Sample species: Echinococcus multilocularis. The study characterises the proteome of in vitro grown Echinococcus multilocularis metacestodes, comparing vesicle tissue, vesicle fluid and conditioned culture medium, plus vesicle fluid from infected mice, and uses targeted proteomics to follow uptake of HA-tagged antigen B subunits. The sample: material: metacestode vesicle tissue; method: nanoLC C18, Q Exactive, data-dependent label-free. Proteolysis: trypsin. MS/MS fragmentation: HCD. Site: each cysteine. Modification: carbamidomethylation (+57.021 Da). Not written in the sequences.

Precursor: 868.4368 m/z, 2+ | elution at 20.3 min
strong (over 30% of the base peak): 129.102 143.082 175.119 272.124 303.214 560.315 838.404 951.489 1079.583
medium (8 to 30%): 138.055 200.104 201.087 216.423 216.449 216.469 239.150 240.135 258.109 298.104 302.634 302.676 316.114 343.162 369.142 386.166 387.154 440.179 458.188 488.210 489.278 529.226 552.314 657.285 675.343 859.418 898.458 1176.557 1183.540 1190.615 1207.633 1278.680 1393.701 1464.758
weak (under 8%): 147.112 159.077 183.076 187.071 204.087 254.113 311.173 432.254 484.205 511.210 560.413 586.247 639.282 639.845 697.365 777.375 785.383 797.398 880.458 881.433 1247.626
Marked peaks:
175.12 → y1 +R
303.21 → y2 +K
432.25 → y3 +E
489.28 → y4 +G
560.32 → y5 +A
675.34 → y6 +D
838.40 → y7 +Y
951.49 → y8 +L
1079.58 → y9 +K
1207.63 → y10 +Q
1278.68 → y11 +A
639.85 → y11^2+
1393.70 → y12 +D
1464.76 → y13 +A
797.40 → y14^2+ +E
143.08 → b2 +AA
272.12 → b3 +E
343.16 → b4 +A
458.19 → b5 +D
529.23 → b6 +A
657.29 → b7 +Q
785.38 → b8 +K
898.46 → b9 +L
1176.56 → b11 +YD
1190.62 → y10-NH3
254.11 → b3-H2O
440.18 → b5-H2O
511.21 → b6-H2O
880.46 → b9-H2O
881.43 → b9-NH3
159.08 → internal-AD-CO
183.08 → internal-AE-H2O
187.07 → internal-AD
200.10 → internal-AQ
201.09 → internal-AE
258.11 → internal-ADA
298.10 → internal-EAD-H2O
316.11 → internal-EAD
386.17 → internal-ADAQ
387.15 → internal-AEAD
Potential peptides:
1. AAEADAQKLYDAGEKR: confident
Modified residues: none
Formula: C73H118N22O27
Theoretical neutral mass: 1734.8537 Da
Mass error: +3.1 ppm
Matched intensity: 77%
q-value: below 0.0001
Protein: Annexin (EmuJ_000041200, A0A087VWP5)
Order not shown by the fragments: none